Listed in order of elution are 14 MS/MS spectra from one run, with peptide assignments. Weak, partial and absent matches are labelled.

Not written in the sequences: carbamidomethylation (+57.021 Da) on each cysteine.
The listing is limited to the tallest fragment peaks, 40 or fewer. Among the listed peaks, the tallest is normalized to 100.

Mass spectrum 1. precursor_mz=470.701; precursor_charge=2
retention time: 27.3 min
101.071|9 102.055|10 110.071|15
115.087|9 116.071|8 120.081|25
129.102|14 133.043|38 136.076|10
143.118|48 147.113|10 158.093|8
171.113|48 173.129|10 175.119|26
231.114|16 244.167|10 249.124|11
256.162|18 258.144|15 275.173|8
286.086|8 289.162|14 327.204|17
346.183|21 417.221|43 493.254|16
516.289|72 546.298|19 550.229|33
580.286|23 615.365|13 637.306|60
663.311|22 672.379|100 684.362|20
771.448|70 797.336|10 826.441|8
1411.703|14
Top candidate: (ac)-TCGSGFGGR
Estimated probability: 0.99
Elemental formula: C37H57N13O14S | Share of listed intensity explained: 25% | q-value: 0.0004
Explained peaks: a1 (116.071), imm F (120.081), imm C(cam) (133.043), y1-NH3 (158.093), y1 (175.119), b2-H2O (286.086), y3 (289.162), y5 (493.254), y6 (580.286), y7 (637.306), y8 (797.336)
Likely interfering peptide: AVVGVVAGGGR (2+, m/z 471.28): b2 (171.113), b4 (327.204), y4 (346.183), y5 (417.221), y6 (516.289), y8 (672.379), y9 (771.448)

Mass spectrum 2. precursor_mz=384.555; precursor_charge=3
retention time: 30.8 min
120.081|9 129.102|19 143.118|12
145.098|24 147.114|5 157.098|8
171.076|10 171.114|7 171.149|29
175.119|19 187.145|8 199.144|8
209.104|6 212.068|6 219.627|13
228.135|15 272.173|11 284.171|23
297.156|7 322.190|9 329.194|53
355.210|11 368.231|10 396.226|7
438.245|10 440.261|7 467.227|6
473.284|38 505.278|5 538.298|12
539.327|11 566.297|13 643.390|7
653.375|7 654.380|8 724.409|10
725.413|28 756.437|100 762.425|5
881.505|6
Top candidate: not identified

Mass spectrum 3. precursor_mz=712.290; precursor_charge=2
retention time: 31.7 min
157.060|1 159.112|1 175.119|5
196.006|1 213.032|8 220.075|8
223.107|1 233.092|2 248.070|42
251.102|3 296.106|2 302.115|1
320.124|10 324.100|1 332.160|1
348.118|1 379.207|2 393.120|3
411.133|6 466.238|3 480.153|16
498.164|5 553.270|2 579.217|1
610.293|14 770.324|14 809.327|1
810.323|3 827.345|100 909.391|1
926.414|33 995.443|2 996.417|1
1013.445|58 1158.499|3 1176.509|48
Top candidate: SCYSVGCGSSGFR
Estimated probability: 0.99
Elemental formula: C57H86N18O21S2 | Share of listed intensity explained: 94% | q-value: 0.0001
Explained peaks: y1 (175.119), a2 (220.075), YS-CO internal (223.107), YS-H2O internal (233.092), b2 (248.070), YS internal (251.102), CY-CO internal (296.106), CY internal (324.100), y3 (379.207), b3-H2O (393.120), b3 (411.133), y4 (466.238), b4-H2O (480.153), b4 (498.164), y5 (553.270), b5-H2O (579.217), y6 (610.293), y7 (770.324), y8-H2O (809.327), y8-NH3 (810.323), y8 (827.345), y9-NH3 (909.391), y9 (926.414), y10-H2O (995.443), y10-NH3 (996.417), y10 (1013.445), y11-H2O (1158.499), y11 (1176.509)

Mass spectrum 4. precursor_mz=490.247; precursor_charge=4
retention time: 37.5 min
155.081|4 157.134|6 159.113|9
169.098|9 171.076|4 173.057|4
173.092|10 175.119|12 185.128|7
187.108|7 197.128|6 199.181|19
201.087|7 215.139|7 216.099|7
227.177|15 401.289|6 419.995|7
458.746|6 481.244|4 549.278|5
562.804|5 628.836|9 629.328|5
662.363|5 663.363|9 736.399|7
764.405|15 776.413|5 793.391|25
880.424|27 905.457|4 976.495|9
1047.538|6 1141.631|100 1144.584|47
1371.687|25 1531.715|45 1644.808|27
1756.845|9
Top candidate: IAELCDDPKERDDILR
Estimated probability: 0.99
Elemental formula: C81H136N24O30S | Share of listed intensity explained: 55% | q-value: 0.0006
Explained peaks: a2 (157.134), AE-CO internal (173.092), y1 (175.119), b2 (185.128), IL-CO internal (199.181), AE internal (201.087), IL internal (227.177), y3 (401.289), y7²⁺ (458.746), y9-NH3²⁺ (562.804), y10²⁺ (628.836), y9 (1141.631), y11 (1371.687), y12 (1531.715), y13 (1644.808)

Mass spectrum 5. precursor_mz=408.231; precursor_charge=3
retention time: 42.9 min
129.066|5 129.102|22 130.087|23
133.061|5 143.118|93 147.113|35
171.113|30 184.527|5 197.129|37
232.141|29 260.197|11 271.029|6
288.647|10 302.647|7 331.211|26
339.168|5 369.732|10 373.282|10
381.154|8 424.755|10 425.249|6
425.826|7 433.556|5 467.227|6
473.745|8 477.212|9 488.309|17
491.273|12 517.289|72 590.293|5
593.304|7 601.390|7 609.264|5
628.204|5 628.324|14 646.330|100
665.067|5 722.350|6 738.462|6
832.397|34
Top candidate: QLDQHLDLLK
Estimated probability: 0.99
Elemental formula: C54H91N15O17 | Share of listed intensity explained: 31% | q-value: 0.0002
Explained peaks: y1-H2O (129.102), y1-NH3 (130.087), y1 (147.113), y2 (260.197), b5-H2O²⁺ (302.647), b3-H2O (339.168), y6²⁺ (369.732), y3 (373.282), DQH internal (381.154), y7-H2O²⁺ (424.755), y7-NH3²⁺ (425.249), b4-H2O (467.227), y4 (488.309), y8²⁺ (491.273), y5 (601.390), b7-H2O (832.397)

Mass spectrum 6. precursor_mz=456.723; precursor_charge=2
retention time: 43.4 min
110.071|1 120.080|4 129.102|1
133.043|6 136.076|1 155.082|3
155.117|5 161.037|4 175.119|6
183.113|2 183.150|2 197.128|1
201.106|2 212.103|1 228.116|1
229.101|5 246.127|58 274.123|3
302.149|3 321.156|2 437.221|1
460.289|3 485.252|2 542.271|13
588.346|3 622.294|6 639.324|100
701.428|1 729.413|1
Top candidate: CLPGFYR
Estimated probability: 0.98
Elemental formula: C42H61N11O10S | Share of listed intensity explained: 85% | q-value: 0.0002
Explained peaks: imm F (120.080), a1 (133.043), imm Y (136.076), PG internal (155.082), y1 (175.119), a2 (246.127), b2 (274.123), PGF internal (302.149), y2-NH3 (321.156), y3 (485.252), y4 (542.271), y5-NH3 (622.294), y5 (639.324)

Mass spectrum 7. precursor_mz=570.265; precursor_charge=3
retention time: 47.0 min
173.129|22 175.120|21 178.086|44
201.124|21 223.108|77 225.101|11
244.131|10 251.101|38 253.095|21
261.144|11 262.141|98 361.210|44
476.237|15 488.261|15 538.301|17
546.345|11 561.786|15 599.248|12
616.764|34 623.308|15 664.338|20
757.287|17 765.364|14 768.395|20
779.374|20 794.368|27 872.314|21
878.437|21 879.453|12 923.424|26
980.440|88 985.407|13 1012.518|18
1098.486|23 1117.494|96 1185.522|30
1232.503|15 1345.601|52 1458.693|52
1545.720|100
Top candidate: YSLLDHGEGNFDVDK
Estimated probability: 0.99
Elemental formula: C75H109N19O27 | Share of listed intensity explained: 70% | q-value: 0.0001
Explained peaks: SL-CO internal (173.129), SL internal (201.124), a2 (223.108), DH-CO internal (225.101), y2-H2O (244.131), b2 (251.101), DH internal (253.095), y2 (262.141), y3 (361.210), y4 (476.237), y11²⁺ (616.764), y5 (623.308), y7 (794.368), y8 (923.424), y9 (980.440), y10 (1117.494), y11 (1232.503), y12 (1345.601), y13 (1458.693), y14 (1545.720)

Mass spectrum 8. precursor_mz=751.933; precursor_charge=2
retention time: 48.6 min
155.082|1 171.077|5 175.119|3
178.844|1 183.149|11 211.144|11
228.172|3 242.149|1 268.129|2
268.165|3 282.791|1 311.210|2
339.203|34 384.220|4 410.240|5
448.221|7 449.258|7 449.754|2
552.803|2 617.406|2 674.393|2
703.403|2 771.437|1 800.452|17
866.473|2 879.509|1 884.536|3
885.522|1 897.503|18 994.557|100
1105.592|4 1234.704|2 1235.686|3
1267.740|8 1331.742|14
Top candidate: AVPLQPPPPLTSASK
Estimated probability: 0.90
Elemental formula: C69H115N17O20 | Share of listed intensity explained: 56% | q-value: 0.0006
Explained peaks: LQ internal (242.149), b3 (268.165), y9²⁺ (449.258), y11-H2O²⁺ (552.803), b7 (703.403), b8 (800.452), b9-H2O (879.509), b9 (897.503), y10 (994.557), y11-NH3 (1105.592), y12 (1235.686)

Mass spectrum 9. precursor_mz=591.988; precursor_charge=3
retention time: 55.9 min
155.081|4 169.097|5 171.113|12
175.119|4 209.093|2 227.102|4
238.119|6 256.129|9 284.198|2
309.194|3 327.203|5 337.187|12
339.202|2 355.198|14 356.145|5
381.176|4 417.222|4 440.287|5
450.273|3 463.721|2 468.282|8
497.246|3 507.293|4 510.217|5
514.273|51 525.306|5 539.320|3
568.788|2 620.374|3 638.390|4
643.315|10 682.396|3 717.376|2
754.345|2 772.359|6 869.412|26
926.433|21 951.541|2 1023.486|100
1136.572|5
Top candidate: VAIPASVLPGPEEPGGQR
Estimated probability: 0.98
Elemental formula: C78H128N22O25 | Share of listed intensity explained: 87% | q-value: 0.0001
Explained peaks: PG internal (155.081), PA internal (169.097), b2 (171.113), y1 (175.119), PE-H2O internal (209.093), PE internal (227.102), PAS-H2O internal (238.119), PAS internal (256.129), b3 (284.198), PASV internal (355.198), PEE internal (356.145), PGPE internal (381.176), y4 (417.222), y9²⁺ (463.721), PASVL internal (468.282), y5-NH3 (497.246), PGPEE internal (510.217), y5 (514.273), b6 (539.320), y11²⁺ (568.788), b7-H2O (620.374), b7 (638.390), y6 (643.315), y7-H2O (754.345), y7 (772.359), y8 (869.412), y9 (926.433), y10 (1023.486), y11 (1136.572)

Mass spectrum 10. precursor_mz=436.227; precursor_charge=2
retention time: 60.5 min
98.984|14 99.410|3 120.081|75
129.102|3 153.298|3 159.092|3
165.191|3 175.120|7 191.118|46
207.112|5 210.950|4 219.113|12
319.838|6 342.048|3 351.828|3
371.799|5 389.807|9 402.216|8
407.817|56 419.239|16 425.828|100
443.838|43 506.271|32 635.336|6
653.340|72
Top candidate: AFFSPFR
Estimated probability: 0.98
Elemental formula: C44H58N10O9 | Share of listed intensity explained: 50% | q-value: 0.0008
Explained peaks: imm F (120.081), y1 (175.120), a2 (191.118), b2 (219.113), y3-NH3 (402.216), y3 (419.239), y4 (506.271), y5 (653.340)

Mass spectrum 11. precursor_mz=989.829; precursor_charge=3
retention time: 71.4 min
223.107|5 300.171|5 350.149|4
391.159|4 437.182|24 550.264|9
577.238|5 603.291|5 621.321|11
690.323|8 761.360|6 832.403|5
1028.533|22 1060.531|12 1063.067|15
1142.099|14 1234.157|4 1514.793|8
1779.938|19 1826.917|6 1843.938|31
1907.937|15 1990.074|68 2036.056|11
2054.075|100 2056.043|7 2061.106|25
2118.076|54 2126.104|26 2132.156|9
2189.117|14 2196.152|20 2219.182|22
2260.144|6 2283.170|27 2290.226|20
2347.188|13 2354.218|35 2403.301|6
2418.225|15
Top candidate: SYWLASAAPLPM(ox)M(ox)PLSEEAIRPYVSR
Estimated probability: 0.90
Elemental formula: C134H207N33O39S2 | Share of listed intensity explained: 56% | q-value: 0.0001
Explained peaks: a2 (223.107), b3 (437.182), b4 (550.264), b5-H2O (603.291), b6-H2O (690.323), b7-H2O (761.360), b8-H2O (832.403), b10 (1060.531), y16-CH4SO (1843.938), y16 (1907.937), y18-CH4SO (2054.075), y18 (2118.076), y19 (2189.117), y20-CH4SO (2196.152), y20 (2260.144), y21-CH4SO (2283.170), b21 (2347.188), y22-CH4SO (2354.218), y22 (2418.225)

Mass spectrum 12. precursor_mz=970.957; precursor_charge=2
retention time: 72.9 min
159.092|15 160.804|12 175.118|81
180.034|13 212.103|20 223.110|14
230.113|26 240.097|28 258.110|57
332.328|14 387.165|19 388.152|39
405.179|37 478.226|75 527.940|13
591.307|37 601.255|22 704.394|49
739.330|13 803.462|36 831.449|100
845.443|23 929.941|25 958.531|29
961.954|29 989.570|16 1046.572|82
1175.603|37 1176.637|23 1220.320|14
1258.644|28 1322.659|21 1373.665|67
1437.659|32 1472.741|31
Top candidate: QEFVDM(ox)EGWVLLSTDR
Estimated probability: 0.99
Elemental formula: C85H129N21O29S | Share of listed intensity explained: 72% | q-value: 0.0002
Explained peaks: imm W (159.092), y1 (175.118), a2 (230.113), b2-H2O (240.097), b2 (258.110), b3-H2O (387.165), b3-NH3 (388.152), b3 (405.179), y4 (478.226), y5 (591.307), b5-H2O (601.255), y6 (704.394), y7 (803.462), p-H2O²⁺ (961.954), y9 (1046.572), y10 (1175.603), y11-CH4SO (1258.644), y11 (1322.659), y12-CH4SO (1373.665), y12 (1437.659), y13-CH4SO (1472.741)

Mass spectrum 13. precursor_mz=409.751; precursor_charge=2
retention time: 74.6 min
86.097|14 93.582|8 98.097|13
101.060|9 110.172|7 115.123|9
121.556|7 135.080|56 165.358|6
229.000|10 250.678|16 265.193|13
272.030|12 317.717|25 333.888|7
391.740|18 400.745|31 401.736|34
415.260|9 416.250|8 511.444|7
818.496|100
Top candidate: unassigned

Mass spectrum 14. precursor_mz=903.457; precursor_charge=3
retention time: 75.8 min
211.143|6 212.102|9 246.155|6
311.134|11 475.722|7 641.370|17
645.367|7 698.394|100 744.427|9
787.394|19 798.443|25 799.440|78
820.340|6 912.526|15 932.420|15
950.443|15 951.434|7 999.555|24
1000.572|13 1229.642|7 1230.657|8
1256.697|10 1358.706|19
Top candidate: QGAACSVLYLTSVETESLTGPQAVAR
Estimated probability: 0.90
Elemental formula: C115H190N32O41S | Share of listed intensity explained: 67% | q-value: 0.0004
Explained peaks: y2 (246.155), b4-NH3 (311.134), y6 (641.370), y7 (698.394), y8 (799.440), y9 (912.526), b9-H2O (932.420), b9 (950.443), y10 (999.555), y12 (1229.642)

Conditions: The analysed material came from Homo sapiens. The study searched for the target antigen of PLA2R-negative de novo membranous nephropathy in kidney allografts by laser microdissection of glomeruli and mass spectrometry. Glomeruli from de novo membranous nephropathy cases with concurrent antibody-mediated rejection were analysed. Sample details: material: kidney allograft glomeruli (laser-microdissected, FFPE). Proteins were digested with trypsin. Instrument = Q Exactive.